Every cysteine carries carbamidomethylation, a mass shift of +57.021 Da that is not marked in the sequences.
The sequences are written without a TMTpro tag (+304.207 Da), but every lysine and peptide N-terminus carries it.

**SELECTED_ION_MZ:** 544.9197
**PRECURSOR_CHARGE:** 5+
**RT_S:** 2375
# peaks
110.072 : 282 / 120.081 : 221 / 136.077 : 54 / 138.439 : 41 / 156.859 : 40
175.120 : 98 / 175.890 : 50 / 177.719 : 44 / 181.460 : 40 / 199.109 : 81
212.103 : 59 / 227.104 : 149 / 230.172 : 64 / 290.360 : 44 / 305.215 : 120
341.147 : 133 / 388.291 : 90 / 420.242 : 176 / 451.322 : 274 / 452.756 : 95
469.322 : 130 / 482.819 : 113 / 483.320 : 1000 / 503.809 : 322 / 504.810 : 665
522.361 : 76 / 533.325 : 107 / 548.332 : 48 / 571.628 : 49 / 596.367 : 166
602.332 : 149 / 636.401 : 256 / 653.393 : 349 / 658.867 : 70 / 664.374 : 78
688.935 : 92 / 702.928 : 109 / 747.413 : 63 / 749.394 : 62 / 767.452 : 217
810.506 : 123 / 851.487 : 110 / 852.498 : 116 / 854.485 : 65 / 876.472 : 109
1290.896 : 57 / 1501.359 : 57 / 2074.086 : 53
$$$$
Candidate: DLKPENVLLDAHMNAK
Match probability: 99%
Modified residues: only the fixed ones; Molecular formula: C102[13C]21H205N25[15N]6O34S; Intensity explained: 55%; Bond coverage: 12 of 15; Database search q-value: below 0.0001; Species: Mus musculus; Observed mass: 2719.562 Da
Assignments: 483.320: b3^2, 653.393: b6^2, 110.072: immonium H, 451.322: y1, 636.401: y3, 767.452: y4, 420.242: b1, 596.367: b5^2, 602.332: y8^2, 227.104: internal PE, 341.147: internal PEN, 305.215: intact tag, 702.928: b7^2, 533.325: b2, 452.756: y5^2, 199.109: internal PE-28, 522.361: y2, 658.867: y9^2

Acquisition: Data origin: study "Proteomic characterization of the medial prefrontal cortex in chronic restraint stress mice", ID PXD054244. Source species: Mus musculus. The sample: material: medial prefrontal cortex. Digestion enzyme: trypsin. Acquisition instrument: Orbitrap Fusion Lumos.